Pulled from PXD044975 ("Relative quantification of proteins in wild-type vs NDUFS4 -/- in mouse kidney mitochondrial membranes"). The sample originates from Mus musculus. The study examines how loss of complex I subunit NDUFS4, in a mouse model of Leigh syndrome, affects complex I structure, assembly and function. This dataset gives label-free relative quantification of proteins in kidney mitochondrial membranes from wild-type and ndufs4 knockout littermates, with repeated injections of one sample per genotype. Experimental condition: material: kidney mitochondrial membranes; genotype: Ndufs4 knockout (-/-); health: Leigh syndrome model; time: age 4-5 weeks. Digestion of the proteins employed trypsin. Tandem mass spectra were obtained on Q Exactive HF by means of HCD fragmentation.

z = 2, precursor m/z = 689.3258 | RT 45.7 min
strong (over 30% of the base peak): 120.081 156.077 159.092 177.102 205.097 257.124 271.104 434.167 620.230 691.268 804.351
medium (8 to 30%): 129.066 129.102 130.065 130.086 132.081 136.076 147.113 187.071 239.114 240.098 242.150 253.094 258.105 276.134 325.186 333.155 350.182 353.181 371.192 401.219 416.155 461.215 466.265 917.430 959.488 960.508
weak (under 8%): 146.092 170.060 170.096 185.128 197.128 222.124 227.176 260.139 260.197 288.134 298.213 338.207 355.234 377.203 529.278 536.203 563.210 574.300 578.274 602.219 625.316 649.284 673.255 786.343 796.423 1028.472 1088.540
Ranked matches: {"GFQQILAGEYDH": "99%"}
PTMs: none | Molecular formula: C62H88N16O20 | Monoisotopic mass: 1376.6361 Da | Precursor error: +0.7 ppm | Matched intensity: 69% | Cleavages seen: 10 of 11 | From protein: ATP synthase F(1) complex catalytic subunit beta, mitochondrial (Atp5f1b, P56480) | Measured neutral mass: 1376.637 Da | Peptide ends: one end was not made by the enzyme
Peak annotations: {"immonium F": 120.08, "int. AG": 129.07, "immonium Y": 136.08, "y1+": 156.08, "a2+": 177.10, "int. LA": 185.13, "int. GE": 187.07, "b2+": 205.10, "int. IL": 227.18, "int. QI": 242.15, "y2-H2O+": 253.09, "int. QQ": 257.12, "y2+": 271.10, "int. FQ": 276.13, "int. ILA": 298.21, "b3+": 333.16, "int. QIL": 355.23, "int. LAGE": 371.19, "y3-H2O+": 416.16, "y3+": 434.17, "b4+": 461.22, "y4+": 563.21, "b5+": 574.30, "y10-H2O++": 578.27, "y5-H2O+": 602.22, "y5+": 620.23, "y6-H2O+": 673.26, "y6+": 691.27, "y7-H2O+": 786.34, "y7+": 804.35, "y8+": 917.43, "y9-NH3+": 1028.47}